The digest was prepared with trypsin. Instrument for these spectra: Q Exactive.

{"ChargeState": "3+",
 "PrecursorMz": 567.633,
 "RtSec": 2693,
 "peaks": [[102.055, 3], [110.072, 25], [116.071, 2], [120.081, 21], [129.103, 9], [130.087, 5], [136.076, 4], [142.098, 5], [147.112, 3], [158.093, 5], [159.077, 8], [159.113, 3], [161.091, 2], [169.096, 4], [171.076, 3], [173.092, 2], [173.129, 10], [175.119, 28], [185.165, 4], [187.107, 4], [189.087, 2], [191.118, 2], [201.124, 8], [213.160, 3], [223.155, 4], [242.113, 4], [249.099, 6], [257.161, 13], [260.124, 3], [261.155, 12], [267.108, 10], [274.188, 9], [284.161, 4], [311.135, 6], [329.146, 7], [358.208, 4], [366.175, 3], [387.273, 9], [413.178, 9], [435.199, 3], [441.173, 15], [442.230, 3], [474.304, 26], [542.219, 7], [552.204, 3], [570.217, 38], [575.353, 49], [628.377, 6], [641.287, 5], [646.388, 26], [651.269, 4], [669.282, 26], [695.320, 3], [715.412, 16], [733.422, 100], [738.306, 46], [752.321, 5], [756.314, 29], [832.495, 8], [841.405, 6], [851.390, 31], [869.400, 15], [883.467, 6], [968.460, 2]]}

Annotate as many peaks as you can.
102.055,immonium E
110.072,immonium H
158.093,y1-NH3
159.077,internal SA
159.113,internal VS-CO
161.091,internal TS-CO
169.096,internal VS-H2O
171.076,internal TS-H2O
173.092,internal AT
173.129,internal SL-CO
175.119,y1
185.165,internal LV-CO
187.107,internal VS
189.087,internal TS
201.124,internal SL
213.160,internal LV
242.113,internal SAT-H2O
249.099,internal EH-H2O
257.161,y2-NH3
260.124,internal SAT
267.108,internal EH
274.188,y2
358.208,y7-H2O^2
366.175,internal HEV
387.273,y3
413.178,a4
441.173,b4
474.304,y4
542.219,a5
552.204,b5-H2O
570.217,b5
575.353,y5
628.377,y6-H2O
641.287,a6
646.388,y6
651.269,b6-H2O
669.282,b6
715.412,y7-H2O
733.422,y7
738.306,b7-H2O
756.314,b7
832.495,y8
841.405,a8
851.390,b8-H2O
869.400,b8

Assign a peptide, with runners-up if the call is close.
#1 SSEHEVSLVSATSIVR, probability 99%

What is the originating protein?
D-alanine--D-alanine ligase (ddl, A0A0B7GXS3, Treponema phagedenis), residues 11 to 26.

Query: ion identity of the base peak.
At m/z 733.422: y7, corresponding to the last 7 residues (SATSIVR), charge 1+.

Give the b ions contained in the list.
b4, b5, b6, b7 and b8.

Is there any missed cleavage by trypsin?
Zero.